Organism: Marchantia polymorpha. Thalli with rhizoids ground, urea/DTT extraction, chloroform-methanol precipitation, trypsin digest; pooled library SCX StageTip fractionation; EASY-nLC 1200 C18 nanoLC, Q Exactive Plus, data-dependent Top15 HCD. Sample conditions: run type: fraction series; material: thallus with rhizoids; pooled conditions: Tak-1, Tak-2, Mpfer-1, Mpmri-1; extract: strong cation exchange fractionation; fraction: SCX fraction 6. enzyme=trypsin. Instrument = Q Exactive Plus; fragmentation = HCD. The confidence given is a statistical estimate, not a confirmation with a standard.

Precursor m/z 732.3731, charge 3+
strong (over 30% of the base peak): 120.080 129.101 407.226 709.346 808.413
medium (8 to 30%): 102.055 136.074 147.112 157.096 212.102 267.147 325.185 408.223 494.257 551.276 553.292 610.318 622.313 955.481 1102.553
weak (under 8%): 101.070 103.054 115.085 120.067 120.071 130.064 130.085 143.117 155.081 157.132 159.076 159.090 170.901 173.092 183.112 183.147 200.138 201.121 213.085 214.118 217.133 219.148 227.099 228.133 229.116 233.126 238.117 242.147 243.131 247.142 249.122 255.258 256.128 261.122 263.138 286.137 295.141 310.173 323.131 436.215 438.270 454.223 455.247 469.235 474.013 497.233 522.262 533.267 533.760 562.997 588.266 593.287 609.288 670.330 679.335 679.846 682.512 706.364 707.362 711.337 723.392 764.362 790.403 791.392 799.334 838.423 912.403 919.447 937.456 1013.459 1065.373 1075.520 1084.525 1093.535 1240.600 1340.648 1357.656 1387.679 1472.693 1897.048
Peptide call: GVEPNIIDPGTFFVSAGSPYK
Confidence in the match: very high
Could also be: none
Molecular formula: C102H151N23O31; Share of listed intensity explained: 84%; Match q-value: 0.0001; Taxon: Marchantia polymorpha; Observed mass: 2194.097 Da
Marked peaks: [(102.06, "immonium E"), (120.08, "immonium F"), (129.10, "a2"), (130.09, "y1-NH3"), (136.07, "immonium Y"), (147.11, "y1"), (155.08, "internal PG"), (157.10, "b2"), (159.08, "internal GT"), (200.14, "internal NI-CO"), (201.12, "internal VE-CO"), (212.10, "internal PN"), (213.09, "internal DP"), (219.15, "internal FV-CO"), (227.10, "internal EP"), (228.13, "internal NI"), (229.12, "internal VE"), (233.13, "internal PY-CO"), (238.12, "internal PGT-H2O"), (247.14, "internal FV"), (249.12, "internal TF"), (256.13, "internal PGT"), (261.12, "internal PY"), (267.15, "internal FF-CO"), (286.14, "b3"), (295.14, "internal FF"), (310.17, "y2"), (325.19, "internal PNI"), (407.23, "y3"), (438.27, "internal PNII"), (454.22, "internal EPNI"), (469.24, "y9-H2O²⁺"), (494.26, "y4"), (497.23, "b5"), (533.27, "y5-H2O"), (551.28, "y5"), (553.29, "internal PNIID"), (593.29, "b6-NH3"), (610.32, "b6"), (622.31, "y6"), (670.33, "y13-H2O²⁺"), (679.34, "y13²⁺"), (706.36, "b7-NH3"), (709.35, "y7"), (723.39, "b7"), (790.40, "y8-H2O"), (791.39, "y8-NH3"), (808.41, "y8"), (838.42, "b8"), (955.48, "y9"), (1075.52, "b11-H2O"), (1084.53, "y10-H2O"), (1093.54, "b11"), (1102.55, "y10"), (1240.60, "b12"), (1340.65, "y13-NH3"), (1357.66, "y13"), (1387.68, "b13"), (1472.69, "y14")]